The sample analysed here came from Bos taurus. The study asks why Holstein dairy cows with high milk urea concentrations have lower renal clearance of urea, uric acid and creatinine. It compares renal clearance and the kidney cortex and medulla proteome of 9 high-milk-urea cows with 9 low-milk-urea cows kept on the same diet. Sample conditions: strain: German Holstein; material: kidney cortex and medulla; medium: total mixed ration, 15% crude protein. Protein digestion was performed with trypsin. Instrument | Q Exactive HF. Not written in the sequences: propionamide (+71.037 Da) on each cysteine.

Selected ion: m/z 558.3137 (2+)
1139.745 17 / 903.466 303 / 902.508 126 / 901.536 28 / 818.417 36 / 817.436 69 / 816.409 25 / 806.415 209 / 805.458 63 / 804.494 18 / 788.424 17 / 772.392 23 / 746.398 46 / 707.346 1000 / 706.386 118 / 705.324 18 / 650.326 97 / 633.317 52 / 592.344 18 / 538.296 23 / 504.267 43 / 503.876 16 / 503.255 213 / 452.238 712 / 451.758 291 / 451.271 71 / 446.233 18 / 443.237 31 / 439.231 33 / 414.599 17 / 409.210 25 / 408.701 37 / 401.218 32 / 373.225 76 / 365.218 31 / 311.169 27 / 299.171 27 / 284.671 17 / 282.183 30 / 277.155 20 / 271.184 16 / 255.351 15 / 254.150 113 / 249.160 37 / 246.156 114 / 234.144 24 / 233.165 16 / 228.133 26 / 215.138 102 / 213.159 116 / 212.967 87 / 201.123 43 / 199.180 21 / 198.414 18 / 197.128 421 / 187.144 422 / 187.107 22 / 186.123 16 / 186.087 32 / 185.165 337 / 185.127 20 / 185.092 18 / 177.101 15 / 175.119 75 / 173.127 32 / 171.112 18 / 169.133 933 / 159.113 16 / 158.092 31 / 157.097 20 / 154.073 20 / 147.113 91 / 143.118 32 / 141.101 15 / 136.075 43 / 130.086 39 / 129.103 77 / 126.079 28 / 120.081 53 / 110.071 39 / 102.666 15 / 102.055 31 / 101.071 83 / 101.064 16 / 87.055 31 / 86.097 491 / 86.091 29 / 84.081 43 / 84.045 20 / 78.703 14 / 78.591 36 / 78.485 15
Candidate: LVPVGFGAEAR
Certainty: 0.99
PTMs: none
Calculated mass: 1114.6135 Da
Intensity explained: 64%
Cleavages seen: 8 of 10
Source protein: Multidrug and toxin extrusion protein (SLC47A2, A0A3Q1MWZ9)
Protein positions: 22-32
Taxon: Bos taurus
Observed mass: 1114.613 Da
Order not shown by the fragments: L1-V2, A8-E9
Annotation: imm(E-H2O) = 84.045, imm(L/I) = 86.097, imm(E) = 102.055, imm(F) = 120.081, internal VG-CO = 129.103, internal VG = 157.097, y1-NH3+ = 158.092, internal VP-CO = 169.133, y1+ = 175.119, a2+ = 185.165, internal VP = 197.128, b2+ = 213.159, y2+ = 246.156, internal PVG = 254.150, internal PVGF = 401.218, y4+ = 446.233, y9++ = 452.238, y5+ = 503.255, y6+ = 650.326, y7+ = 707.346, y8+ = 806.415, y9+ = 903.466
Probable co-eluting peptide: TLPVNQVFAK, 2+, precursor 558.82. Ions: y1+ = 147.113, b2+ = 215.138, y3+ = 365.218, y5+ = 592.344, y6+ = 706.386, y7+ = 805.458, y8+ = 902.508